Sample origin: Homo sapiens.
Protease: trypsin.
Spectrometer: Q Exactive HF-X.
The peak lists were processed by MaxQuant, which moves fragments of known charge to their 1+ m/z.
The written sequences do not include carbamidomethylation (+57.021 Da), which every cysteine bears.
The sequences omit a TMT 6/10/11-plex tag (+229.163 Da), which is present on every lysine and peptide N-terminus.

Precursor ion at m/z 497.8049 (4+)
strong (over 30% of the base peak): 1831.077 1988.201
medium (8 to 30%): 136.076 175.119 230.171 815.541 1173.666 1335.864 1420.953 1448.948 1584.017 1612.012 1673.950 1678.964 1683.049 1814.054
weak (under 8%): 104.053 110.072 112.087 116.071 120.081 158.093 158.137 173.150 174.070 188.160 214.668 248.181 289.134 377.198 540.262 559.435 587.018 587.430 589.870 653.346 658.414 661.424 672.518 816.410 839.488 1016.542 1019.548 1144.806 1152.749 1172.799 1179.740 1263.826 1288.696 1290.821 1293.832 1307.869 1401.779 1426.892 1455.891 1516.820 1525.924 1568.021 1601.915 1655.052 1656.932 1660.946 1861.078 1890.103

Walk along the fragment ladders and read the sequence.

The neutral mass of the precursor (m/z 497.8049, 4+) is 1987.190 Da.

y ions read from the C-terminal end; the starting point is water plus a proton (19.018):
y1 175.119: +156.101 = R
y3 377.198: +202.079 = a gap, perhaps A + M, or T + T
y4 540.262: +163.064 = Y
y5 653.346: +113.084 = L/I
y6 816.410: +163.064 = Y
y7 1173.666: +357.256 = K(+229.16)
y8 1288.696: +115.030 = D
y9 1401.779: +113.083 = L/I
What remains between the final y ion and the whole peptide (MH+)? 586.42 = K(+229.16) with the terminal +229.16

Reading from the N-terminal end, the b series starts at a proton (1.007):
b1 587.430: +586.423 = K(+229.16) with the terminal +229.16
b3 815.541: +228.111 = a gap, perhaps D + L/I, or E + V, or M + P
b4 1172.799: +357.258 = K(+229.16)
b5 1335.864: +163.065 = Y
b6 1448.948: +113.084 = L/I
b7 1612.012: +163.064 = Y
b8 1683.049: +71.037 = A
Whole peptide (MH+, less water) minus the last b ion: 287.14 = a gap, perhaps M + R, or T + W

Given the precursor mass, the b ion at 1683.049 and the y ion at 175.119 break bonds that are 131.04 apart: M

Sequence matched: KIDKYLYAMR (theoretical mass 1987.190 Da). These steps cannot tell L from I.

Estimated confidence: 0.99
What each peak is: 175.119 y1; 377.198 y3; 540.262 y4; 653.346 y5; 816.410 y6; 1173.666 y7; 1288.696 y8; 1401.779 y9; 587.430 b1; 815.541 b3; 1172.799 b4; 1335.864 b5; 1448.948 b6; 1612.012 b7; 1683.049 b8; 158.093 y1-NH3; 289.134 y2-NH3; 559.435 a1; 672.518 a2; 1144.806 a4; 1307.869 a5; 1420.953 a6; 1584.017 a7; 1655.052 a8; 1988.201 prec; 104.053 immonium M; 112.087 immonium R-NH3; 136.076 immonium Y; 230.171 tag ion